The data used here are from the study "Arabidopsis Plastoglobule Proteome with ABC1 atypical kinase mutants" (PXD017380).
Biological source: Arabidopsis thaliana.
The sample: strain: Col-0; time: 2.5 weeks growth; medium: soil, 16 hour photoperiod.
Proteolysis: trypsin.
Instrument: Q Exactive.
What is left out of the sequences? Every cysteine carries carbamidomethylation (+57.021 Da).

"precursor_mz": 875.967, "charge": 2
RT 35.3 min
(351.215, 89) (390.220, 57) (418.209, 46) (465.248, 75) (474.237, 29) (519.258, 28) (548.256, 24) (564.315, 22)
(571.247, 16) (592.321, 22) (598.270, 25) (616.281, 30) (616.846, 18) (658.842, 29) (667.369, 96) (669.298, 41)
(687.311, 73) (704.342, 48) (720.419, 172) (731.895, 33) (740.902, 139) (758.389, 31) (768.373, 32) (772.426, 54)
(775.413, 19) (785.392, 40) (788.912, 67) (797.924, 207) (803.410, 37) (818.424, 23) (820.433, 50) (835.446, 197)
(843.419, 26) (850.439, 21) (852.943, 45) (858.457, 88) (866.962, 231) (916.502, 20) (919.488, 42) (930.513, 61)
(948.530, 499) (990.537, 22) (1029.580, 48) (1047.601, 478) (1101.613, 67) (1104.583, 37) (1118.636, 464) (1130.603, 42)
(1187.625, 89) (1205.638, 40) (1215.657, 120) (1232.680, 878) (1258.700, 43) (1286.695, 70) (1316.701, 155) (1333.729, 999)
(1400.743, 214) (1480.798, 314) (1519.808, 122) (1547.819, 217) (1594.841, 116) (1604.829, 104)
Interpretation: GVNFTNAVIDRVNFGK 99%
Mods: none
Chemical formula: C78H123N23O23
Cleavages seen: 14 of 15
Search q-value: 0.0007
Order not shown by the fragments: G1-V2
Fragment assignments: 1333.729 (y12), 1232.680 (y11), 948.530 (y8), 1047.601 (y9), 1118.636 (y10), 1480.798 (y13), 866.962 (p-H2O 2+), 1547.819 (b14), 1400.743 (b13), 797.924 (y14 2+), 835.446 (y7), 720.419 (y6), 1316.701 (y12-NH3), 740.902 (y13 2+), 1519.808 (a14), 1215.657 (y11-NH3), 1594.841 (y14), 1604.829 (b15), 667.369 (y12 2+), 1187.625 (b11), 465.248 (y4), 687.311 (b7-NH3), 1286.695 (b12), 788.912 (y14-H2O 2+), 1101.613 (y10-NH3), 930.513 (y8-H2O), 704.342 (b7), 1029.580 (y9-H2O), 418.209 (b4), 1258.700 (a12), 785.392 (b8-H2O), 803.410 (b8), 731.895 (y13-H2O 2+), 616.281 (b6-NH3), 519.258 (b5), 818.424 (y7-NH3), 564.315 (y5), 916.502 (b9), 775.413 (a8), 616.846 (y11 2+)